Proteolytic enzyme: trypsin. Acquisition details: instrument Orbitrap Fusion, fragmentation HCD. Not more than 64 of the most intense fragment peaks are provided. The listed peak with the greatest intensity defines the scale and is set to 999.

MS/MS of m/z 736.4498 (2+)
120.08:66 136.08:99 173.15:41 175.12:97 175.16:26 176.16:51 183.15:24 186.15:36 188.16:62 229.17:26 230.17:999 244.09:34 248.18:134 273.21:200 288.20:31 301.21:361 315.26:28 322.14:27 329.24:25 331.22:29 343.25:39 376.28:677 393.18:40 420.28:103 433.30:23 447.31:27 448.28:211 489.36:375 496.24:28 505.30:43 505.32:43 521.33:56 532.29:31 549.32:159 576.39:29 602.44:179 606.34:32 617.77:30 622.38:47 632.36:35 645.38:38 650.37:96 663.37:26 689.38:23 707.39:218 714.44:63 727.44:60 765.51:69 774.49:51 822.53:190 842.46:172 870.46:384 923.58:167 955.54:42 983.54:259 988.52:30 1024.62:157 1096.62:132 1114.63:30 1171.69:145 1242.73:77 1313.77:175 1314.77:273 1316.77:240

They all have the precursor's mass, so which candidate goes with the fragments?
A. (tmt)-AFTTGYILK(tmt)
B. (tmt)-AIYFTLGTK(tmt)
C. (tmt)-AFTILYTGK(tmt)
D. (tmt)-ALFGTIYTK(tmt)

A
Count the b and y ions that match: 16 for A, 5 for B, 9 for C and 4 for D.

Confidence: 99%
Ion assignments: 376.28 (y1+), 489.36 (y2+), 602.44 (y3+), 765.51 (y4+), 822.53 (y5+), 923.58 (y6+), 1024.62 (y7+), 1171.69 (y8+), 301.21 (b1+), 448.28 (b2+), 549.32 (b3+), 650.37 (b4+), 707.39 (b5+), 870.46 (b6+), 983.54 (b7+), 1096.62 (b8+), 632.36 (b4-H2O+), 689.38 (b5-H2O+), 273.21 (a1+), 420.28 (a2+), 521.33 (a3+), 622.38 (a4+), 842.46 (a6+), 955.54 (a7+), 727.44 (precursor-H2O++), 322.14 (internal TGY), 120.08 (immonium F), 136.08 (immonium Y), 230.17 (intact tag)